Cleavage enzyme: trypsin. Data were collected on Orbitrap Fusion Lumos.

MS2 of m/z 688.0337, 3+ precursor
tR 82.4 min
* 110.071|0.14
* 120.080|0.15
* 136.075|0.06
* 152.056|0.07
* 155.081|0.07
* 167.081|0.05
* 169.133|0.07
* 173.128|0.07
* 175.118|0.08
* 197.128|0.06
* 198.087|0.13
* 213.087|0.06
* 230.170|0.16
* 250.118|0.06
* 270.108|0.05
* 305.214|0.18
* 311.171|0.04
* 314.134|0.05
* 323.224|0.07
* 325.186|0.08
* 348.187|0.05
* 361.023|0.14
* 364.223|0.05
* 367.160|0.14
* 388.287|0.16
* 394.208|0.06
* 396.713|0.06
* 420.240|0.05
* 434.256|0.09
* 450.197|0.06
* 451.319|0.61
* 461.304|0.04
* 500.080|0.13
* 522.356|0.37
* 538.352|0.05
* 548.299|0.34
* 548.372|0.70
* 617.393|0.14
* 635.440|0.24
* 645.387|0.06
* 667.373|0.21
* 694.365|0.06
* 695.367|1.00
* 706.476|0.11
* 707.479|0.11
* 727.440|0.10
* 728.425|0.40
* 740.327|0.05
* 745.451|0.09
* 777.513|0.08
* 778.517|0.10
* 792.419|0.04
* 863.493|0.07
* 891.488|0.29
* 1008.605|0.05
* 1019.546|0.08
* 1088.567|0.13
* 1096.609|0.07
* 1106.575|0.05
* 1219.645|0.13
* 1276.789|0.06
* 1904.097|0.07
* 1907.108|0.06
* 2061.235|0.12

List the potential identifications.
[TMTpro]-ENFPVQSIQS[Phospho]PK[TMTpro] 99%

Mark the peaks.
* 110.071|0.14 unassigned
* 120.080|0.15 Imm-F
* 136.075|0.06 unassigned
* 152.056|0.07 unassigned
* 155.081|0.07 unassigned
* 167.081|0.05 unassigned
* 169.133|0.07 int PV-CO
* 173.128|0.07 unassigned
* 175.118|0.08 unassigned
* 197.128|0.06 int PV
* 198.087|0.13 unassigned
* 213.087|0.06 unassigned
* 230.170|0.16 unassigned
* 250.118|0.06 unassigned
* 270.108|0.05 unassigned
* 305.214|0.18 cleaved tag
* 311.171|0.04 unassigned
* 314.134|0.05 unassigned
* 323.224|0.07 unassigned
* 325.186|0.08 int PVQ
* 348.187|0.05 unassigned
* 361.023|0.14 unassigned
* 364.223|0.05 unassigned
* 367.160|0.14 unassigned
* 388.287|0.16 unassigned
* 394.208|0.06 unassigned
* 396.713|0.06 unassigned
* 420.240|0.05 unassigned
* 434.256|0.09 b1
* 450.197|0.06 unassigned
* 451.319|0.61 y1
* 461.304|0.04 unassigned
* 500.080|0.13 unassigned
* 522.356|0.37 unassigned
* 538.352|0.05 unassigned
* 548.299|0.34 b2
* 548.372|0.70 y2
* 617.393|0.14 y3-H3PO4
* 635.440|0.24 unassigned
* 645.387|0.06 unassigned
* 667.373|0.21 a3
* 694.365|0.06 unassigned
* 695.367|1.00 b3
* 706.476|0.11 unassigned
* 707.479|0.11 unassigned
* 727.440|0.10 unassigned
* 728.425|0.40 unassigned
* 740.327|0.05 unassigned
* 745.451|0.09 y4-H3PO4
* 777.513|0.08 unassigned
* 778.517|0.10 unassigned
* 792.419|0.04 b4
* 863.493|0.07 a5
* 891.488|0.29 b5
* 1008.605|0.05 unassigned
* 1019.546|0.08 b6
* 1088.567|0.13 b7-H2O
* 1096.609|0.07 unassigned
* 1106.575|0.05 b7
* 1219.645|0.13 unassigned
* 1276.789|0.06 unassigned
* 1904.097|0.07 unassigned
* 1907.108|0.06 unassigned
* 2061.235|0.12 unassigned

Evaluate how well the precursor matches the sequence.
That is an error of 0.0 ppm, since the calculated m/z is 688.0337.

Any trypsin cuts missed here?
Missed sites: 0.